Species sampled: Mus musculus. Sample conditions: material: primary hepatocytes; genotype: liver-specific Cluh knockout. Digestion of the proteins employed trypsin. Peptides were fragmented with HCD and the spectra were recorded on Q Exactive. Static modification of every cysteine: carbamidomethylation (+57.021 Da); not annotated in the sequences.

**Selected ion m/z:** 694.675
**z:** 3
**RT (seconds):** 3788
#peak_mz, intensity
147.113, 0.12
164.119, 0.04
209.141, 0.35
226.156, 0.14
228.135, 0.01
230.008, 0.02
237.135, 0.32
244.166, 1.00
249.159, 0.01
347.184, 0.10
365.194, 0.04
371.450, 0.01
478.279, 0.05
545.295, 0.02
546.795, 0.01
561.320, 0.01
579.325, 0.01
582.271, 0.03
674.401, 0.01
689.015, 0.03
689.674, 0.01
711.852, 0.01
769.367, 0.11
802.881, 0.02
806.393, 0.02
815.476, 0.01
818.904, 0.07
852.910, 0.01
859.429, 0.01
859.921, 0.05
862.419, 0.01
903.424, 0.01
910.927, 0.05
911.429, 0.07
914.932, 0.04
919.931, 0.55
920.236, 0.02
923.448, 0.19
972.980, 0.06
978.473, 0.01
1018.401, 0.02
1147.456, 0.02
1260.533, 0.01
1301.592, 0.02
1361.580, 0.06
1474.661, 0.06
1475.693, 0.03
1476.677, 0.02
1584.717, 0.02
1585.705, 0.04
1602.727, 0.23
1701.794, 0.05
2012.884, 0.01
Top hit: HVQITIERDSNEDVSDPK (firm, 99%)
Molecular formula: C86H140N26O34
Share of listed intensity explained: 80%
Bond coverage: 12 of 17
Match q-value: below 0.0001
Organism: Mus musculus
Precursor neutral mass: 2081.003 Da
Explained peaks:
| m/z | ion |
|---|---|
| 147.113 | y1 |
| 209.141 | a2 |
| 226.156 | y2-H2O |
| 228.135 | internal VQ |
| 237.135 | b2 |
| 244.166 | y2 |
| 347.184 | b3-H2O |
| 365.194 | b3 |
| 478.279 | b4 |
| 545.295 | y5 |
| 546.795 | b9++ |
| 561.320 | b5-H2O |
| 579.325 | b5 |
| 674.401 | b6-H2O |
| 711.852 | b12++ |
| 769.367 | b13++ |
| 802.881 | y14++ |
| 818.904 | b14++ |
| 862.419 | b15++ |
| 910.927 | b16-H2O++ |
| 911.429 | b16-H2O++ isotope |
| 914.932 | y16-NH3++ |
| 919.931 | b16++ |
| 923.448 | y16++ |
| 972.980 | y17++ |